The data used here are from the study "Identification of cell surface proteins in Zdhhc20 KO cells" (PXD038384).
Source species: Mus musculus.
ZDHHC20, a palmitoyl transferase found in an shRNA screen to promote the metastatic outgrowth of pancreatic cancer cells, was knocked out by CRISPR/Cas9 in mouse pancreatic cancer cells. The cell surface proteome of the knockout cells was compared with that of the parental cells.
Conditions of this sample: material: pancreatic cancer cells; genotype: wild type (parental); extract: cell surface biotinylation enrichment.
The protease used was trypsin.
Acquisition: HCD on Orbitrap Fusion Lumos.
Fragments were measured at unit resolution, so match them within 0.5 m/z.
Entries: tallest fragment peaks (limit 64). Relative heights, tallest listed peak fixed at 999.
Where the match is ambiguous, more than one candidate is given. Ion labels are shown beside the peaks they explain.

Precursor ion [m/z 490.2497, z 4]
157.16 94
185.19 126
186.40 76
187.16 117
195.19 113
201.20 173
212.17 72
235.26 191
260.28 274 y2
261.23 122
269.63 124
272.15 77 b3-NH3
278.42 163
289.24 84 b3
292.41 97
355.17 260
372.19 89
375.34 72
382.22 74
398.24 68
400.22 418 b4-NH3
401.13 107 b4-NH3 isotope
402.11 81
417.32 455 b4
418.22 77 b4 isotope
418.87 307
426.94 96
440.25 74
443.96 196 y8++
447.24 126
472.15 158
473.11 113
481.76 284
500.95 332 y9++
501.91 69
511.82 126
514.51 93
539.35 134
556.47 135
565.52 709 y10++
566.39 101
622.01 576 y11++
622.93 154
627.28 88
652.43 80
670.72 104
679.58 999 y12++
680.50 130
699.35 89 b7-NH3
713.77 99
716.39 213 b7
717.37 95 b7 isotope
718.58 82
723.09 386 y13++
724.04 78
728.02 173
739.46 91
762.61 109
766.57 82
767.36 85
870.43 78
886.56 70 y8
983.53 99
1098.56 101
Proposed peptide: KGCQPSDIENPRGSQTIK
Match confidence: firm, 99%
Intensity explained: 48%
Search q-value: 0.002
Source protein: Integrin beta-1 (Itgb1, P09055)
Position in protein: 73-90
Organism: Mus musculus
Neutral mass: 1956.970 Da